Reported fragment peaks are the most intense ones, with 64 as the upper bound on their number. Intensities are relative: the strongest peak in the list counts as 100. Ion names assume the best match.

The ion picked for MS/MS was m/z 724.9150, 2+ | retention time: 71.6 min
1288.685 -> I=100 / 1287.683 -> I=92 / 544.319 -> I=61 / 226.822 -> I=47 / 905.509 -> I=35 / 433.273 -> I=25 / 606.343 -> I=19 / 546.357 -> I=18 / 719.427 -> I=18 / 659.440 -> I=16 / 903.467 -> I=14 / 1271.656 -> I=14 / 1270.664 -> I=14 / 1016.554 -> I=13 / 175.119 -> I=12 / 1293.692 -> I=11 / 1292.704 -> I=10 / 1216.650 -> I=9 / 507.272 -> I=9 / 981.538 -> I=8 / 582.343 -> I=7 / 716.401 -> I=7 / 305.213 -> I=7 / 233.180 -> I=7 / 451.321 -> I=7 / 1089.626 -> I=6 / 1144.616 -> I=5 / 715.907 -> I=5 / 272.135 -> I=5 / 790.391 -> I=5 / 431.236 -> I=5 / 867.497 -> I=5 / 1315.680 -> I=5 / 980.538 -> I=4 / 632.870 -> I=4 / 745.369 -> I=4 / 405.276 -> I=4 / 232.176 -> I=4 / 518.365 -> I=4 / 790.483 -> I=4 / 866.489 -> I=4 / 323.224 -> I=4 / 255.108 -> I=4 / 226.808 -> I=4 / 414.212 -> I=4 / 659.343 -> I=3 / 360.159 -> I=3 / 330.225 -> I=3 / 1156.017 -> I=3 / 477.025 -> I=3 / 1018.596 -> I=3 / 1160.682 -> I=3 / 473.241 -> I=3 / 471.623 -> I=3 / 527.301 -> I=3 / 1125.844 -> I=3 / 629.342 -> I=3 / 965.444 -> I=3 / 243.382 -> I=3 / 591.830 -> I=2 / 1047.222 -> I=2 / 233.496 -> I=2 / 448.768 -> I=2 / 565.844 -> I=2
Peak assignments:
  175.119 y1+ +R
  431.236 y4+ +AAN
  544.319 y5+ +I
  659.343 y6+ +D
  790.391 y7+ +M
  903.467 y8+ +I
  1016.554 y9+ +I
  433.273 b1+ +[TMTpro]-Q
  546.357 b2+ +I
  659.440 b3+ +I
  790.483 b4+ +M
  905.509 b5+ +D
  1018.596 b6+ +I
  1089.626 b7+ +A
  272.135 y2-NH3+
  414.212 y4-NH3+
  405.276 a1+
  518.365 a2+
  715.907 precursor-H2O++
  716.401 precursor-NH3++
  360.159 IMD internal
  473.241 IIMD internal
  305.213 whole tag
ID: [TMTpro]-QIIMDIAANR
Confidence: very high, 99%
Elemental formula: C56[13C]7H110N16[15N]2O18S
Monoisotopic mass: 1447.8142 Da
Matched intensity: 36%
Bond coverage: 8 of 9
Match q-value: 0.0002
Protein: Uncharacterized protein (Bd3748, Q6MH17)
Protein positions: 95-104
Organism: Bdellovibrio bacteriovorus
Observed mass: 1447.815 Da
Stretches of unproven order: A8-N9

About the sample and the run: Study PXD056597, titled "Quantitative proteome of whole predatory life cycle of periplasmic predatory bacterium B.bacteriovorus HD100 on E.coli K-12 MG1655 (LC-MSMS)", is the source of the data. Sample origin: Bdellovibrio bacteriovorus HD100. The study measures the proteome of the predatory bacterium Bdellovibrio bacteriovorus HD100 across its whole predatory life cycle on Escherichia coli K-12 MG1655 prey, sampling from 15 min to 7 h after mixing, plus attack-phase predator and prey-only controls. Each biological replicate (five in total) was TMTpro 18-plex labelled with a pooled reference, then fractionated at high pH before LC-MS/MS. Sample details: strain: HD100 and K-12 MG1655; material: cell pellet; genotype: wild type; medium: Ca/HEPES buffer. The sample was digested using trypsin. Acquired on Orbitrap Fusion Lumos.